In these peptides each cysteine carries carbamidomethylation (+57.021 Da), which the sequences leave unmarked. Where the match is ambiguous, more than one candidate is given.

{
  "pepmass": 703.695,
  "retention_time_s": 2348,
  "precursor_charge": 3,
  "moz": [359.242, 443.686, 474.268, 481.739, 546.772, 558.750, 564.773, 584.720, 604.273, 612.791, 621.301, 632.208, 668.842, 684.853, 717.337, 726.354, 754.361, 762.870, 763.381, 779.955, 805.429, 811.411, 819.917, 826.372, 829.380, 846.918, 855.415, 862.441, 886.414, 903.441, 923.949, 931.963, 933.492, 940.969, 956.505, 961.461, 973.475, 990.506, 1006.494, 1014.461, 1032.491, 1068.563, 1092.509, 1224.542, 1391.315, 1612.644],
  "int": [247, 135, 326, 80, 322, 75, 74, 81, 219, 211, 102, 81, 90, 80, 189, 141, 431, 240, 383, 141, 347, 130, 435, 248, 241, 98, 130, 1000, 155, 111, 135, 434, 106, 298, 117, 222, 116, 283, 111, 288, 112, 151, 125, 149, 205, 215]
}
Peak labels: no assignments
Candidate: unknown

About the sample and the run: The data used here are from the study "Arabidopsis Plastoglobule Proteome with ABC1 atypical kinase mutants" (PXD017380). Source species: Arabidopsis thaliana. Sample conditions: strain: Col-0; time: 2.5 weeks growth; medium: soil, 16 hour photoperiod. Protein cleavage by trypsin. The experiment used Q Exactive as its mass spectrometer.